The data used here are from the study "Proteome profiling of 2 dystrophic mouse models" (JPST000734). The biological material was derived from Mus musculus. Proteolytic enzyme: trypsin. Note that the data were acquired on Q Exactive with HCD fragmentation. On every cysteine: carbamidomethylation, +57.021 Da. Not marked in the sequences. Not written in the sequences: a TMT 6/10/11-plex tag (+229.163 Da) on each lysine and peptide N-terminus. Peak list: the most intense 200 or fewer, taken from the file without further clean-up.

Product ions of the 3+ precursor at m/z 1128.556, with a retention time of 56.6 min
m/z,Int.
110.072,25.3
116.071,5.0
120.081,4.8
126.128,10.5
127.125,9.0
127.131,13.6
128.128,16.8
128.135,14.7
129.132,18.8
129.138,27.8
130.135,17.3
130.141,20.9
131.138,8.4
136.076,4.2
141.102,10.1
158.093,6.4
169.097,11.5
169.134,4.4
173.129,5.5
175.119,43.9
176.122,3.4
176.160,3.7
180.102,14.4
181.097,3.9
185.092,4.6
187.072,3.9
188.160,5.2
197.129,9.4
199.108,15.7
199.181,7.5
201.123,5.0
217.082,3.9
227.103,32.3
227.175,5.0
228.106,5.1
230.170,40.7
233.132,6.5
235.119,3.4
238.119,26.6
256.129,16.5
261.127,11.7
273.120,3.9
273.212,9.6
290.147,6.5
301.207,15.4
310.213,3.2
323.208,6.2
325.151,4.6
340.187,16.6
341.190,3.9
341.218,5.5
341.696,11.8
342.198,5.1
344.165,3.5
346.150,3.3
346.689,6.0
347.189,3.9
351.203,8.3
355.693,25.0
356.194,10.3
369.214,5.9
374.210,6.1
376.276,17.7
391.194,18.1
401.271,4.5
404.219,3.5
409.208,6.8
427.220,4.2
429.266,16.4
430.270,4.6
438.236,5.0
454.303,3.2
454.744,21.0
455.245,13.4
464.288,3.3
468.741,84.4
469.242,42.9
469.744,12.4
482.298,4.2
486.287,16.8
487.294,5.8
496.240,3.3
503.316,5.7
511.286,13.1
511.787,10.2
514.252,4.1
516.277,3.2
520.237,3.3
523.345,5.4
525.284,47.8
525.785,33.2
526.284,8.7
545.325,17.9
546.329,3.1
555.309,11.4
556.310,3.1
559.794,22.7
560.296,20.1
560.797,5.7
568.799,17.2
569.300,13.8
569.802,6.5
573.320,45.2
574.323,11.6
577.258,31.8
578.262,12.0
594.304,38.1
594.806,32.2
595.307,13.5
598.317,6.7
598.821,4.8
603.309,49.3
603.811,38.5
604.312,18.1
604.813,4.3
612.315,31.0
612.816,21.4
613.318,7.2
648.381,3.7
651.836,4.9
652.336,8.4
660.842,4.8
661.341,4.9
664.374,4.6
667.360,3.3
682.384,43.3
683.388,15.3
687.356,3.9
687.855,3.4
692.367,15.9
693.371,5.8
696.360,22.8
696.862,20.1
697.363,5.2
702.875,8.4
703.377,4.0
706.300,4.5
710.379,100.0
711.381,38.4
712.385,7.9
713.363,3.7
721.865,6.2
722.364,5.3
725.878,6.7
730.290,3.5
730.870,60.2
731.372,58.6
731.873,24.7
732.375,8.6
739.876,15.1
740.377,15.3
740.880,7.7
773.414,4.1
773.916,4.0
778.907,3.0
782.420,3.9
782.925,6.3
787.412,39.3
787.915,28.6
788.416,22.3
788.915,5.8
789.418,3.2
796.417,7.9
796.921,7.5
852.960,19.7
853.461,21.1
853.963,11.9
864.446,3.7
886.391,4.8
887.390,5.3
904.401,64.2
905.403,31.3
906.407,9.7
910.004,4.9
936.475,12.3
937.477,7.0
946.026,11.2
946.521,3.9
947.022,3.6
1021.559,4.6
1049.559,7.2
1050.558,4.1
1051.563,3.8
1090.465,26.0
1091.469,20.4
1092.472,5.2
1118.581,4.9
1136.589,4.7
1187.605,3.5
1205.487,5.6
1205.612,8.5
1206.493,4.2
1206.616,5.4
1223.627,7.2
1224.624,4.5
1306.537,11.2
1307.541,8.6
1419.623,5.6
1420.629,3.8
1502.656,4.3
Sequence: AQGSHPELSSPASILIM[Oxidation]LTDGEPTEGETDR - 0.99
Mods: oxidation on M17
Explained intensity: 84%
Backbone bonds with an ion: 26 of 29
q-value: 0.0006
Taxon: Mus musculus
Measured neutral mass: 3382.646 Da
Peak assignments: 110.072 is imm H, 126.128 is reporter ion, 127.125 is reporter ion, 127.131 is reporter ion, 128.128 is reporter ion, 128.135 is reporter ion, 129.132 is reporter ion, 129.138 is reporter ion, 130.135 is reporter ion, 130.141 is reporter ion, 131.138 is reporter ion, 141.102 is internal PA-CO, 158.093 is y1-NH3+, 169.097 is internal PA, 173.129 is internal LS-CO, 175.119 is y1+, 176.122 is y1+ isotope, 181.097 is internal PT-H2O, 185.092 is internal SP, 187.072 is internal GE, 199.108 is internal PT, 199.181 is internal IL-CO, 201.123 is internal LS, 217.082 is internal TD, 227.103 is internal PE, 227.175 is internal IL, 228.106 is internal PE isotope, 230.170 is whole tag, 233.132 is internal IM[Oxidation]-CO, 235.119 is internal HP, 238.119 is internal SPA-H2O, 256.129 is internal SPA, 261.127 is internal IM[Oxidation], 273.120 is y2-NH3+, 273.212 is a1+, 290.147 is y2+, 301.207 is b1+, 340.187 is internal PEL, 341.190 is internal PEL isotope, 346.689 is b5-H2O++, 347.189 is b5-H2O++ isotope, 355.693 is b5++, 356.194 is b5++ isotope, 369.214 is internal PASI, 374.210 is internal LIM[Oxidation], 391.194 is y3+, 401.271 is a2+, 404.219 is b6++, 427.220 is internal PELS, 429.266 is b2+, 430.270 is b2+ isotope, 468.741 is b7++, 469.242 is b7++ isotope, 469.744 is b7++ 2nd isotope, 482.298 is internal PASIL, 486.287 is b3+, 487.294 is internal ILIM[Oxidation], 514.252 is internal PELSS, 516.277 is b8-H2O++, 520.237 is y4+, 525.284 is b8++, 525.785 is b8++ isotope, 526.284 is b8++ 2nd isotope, 545.325 is a4+, 546.329 is a4+ isotope, 555.309 is b4-H2O+, 556.310 is b4-H2O+ isotope, 559.794 is b9-H2O++, 560.296 is b9-H2O++ isotope, 560.797 is b9-H2O++ 2nd isotope, 568.799 is b9++, 569.300 is b9++ isotope, 569.802 is b9++ 2nd isotope, 573.320 is b4+, 574.323 is b4+ isotope, 577.258 is y5+, 578.262 is y5+ isotope, 603.309 is b10-H2O++, 603.811 is b10-H2O++ isotope, 604.312 is b10-H2O++ 2nd isotope, 604.813 is b10-H2O++ 3rd isotope, 612.315 is b10++, 612.816 is b10++ isotope, 613.318 is b10++ 2nd isotope, 651.836 is b11-H2O++, 660.842 is b11++, 661.341 is b11++ isotope, 682.384 is a5+, 683.388 is a5+ isotope, 687.356 is b12-H2O++, 687.855 is b12-H2O++ isotope, 692.367 is b5-H2O+, 693.371 is b5-H2O+ isotope, 696.360 is b12++, 696.862 is b12++ isotope, 697.363 is b12++ 2nd isotope, 706.300 is y6+, 710.379 is b5+, 711.381 is b5+ isotope, 712.385 is b5+ 2nd isotope, 730.870 is b13-H2O++, 731.372 is b13-H2O++ isotope, 731.873 is b13-H2O++ 2nd isotope, 732.375 is b13-H2O++ 3rd isotope, 739.876 is b13++, 740.377 is b13++ isotope, 740.880 is b13++ 2nd isotope, 787.412 is b14-H2O++, 787.915 is b14-H2O++ isotope, 788.416 is b14-H2O++ 2nd isotope, 788.915 is b14-H2O++ 3rd isotope, 796.417 is b14++, 796.921 is b14++ isotope, 852.960 is b15++, 853.461 is b15++ isotope, 853.963 is b15++ 2nd isotope, 886.391 is y8-H2O+, 887.390 is y8-H2O+ isotope, 904.401 is y8+, 905.403 is y8+ isotope, 906.407 is y8+ 2nd isotope, 936.475 is b7+, 937.477 is b7+ isotope, 1021.559 is a8+, 1049.559 is b8+, 1050.558 is b8+ isotope, 1051.563 is b8+ 2nd isotope, 1090.465 is y10+, 1091.469 is y10+ isotope, 1092.472 is y10+ 2nd isotope, 1118.581 is b9-H2O+, 1136.589 is b9+, 1205.487 is y11+, 1205.612 is b10-H2O+, 1206.493 is y11+ isotope, 1206.616 is b10-H2O+ isotope, 1223.627 is b10+, 1224.624 is b10+ isotope, 1306.537 is y12+, 1307.541 is y12+ isotope, 1419.623 is y13+, 1420.629 is y13+ isotope, 1502.656 is y14-CH4SO+